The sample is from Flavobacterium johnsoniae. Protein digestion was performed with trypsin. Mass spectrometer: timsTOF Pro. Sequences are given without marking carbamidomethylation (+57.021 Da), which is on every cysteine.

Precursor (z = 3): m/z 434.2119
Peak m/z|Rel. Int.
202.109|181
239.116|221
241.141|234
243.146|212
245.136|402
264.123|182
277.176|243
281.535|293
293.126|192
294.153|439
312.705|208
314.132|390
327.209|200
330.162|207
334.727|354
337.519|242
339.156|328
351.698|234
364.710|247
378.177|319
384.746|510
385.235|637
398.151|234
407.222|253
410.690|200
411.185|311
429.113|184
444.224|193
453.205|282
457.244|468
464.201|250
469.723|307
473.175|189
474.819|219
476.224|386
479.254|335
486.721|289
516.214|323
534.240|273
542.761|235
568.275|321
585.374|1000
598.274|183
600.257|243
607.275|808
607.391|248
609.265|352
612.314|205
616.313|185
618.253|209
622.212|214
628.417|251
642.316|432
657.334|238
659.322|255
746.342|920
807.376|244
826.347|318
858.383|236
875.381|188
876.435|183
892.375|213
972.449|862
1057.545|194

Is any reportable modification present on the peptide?
Yes. What should be reported: oxidation on W7.

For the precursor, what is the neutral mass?
1299.614 Da, i.e. (m/z − 1.00728) × 3.

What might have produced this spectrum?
{"AEKPESW(+15.99)YFK": 0.90}

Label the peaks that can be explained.
y4²⁺ 330.162 | y3 457.244 | y7²⁺ 486.721 | b6 642.316 | y4 659.322 | y5 746.342 | y6-NH3 858.383 | y6 875.381 | y7 972.449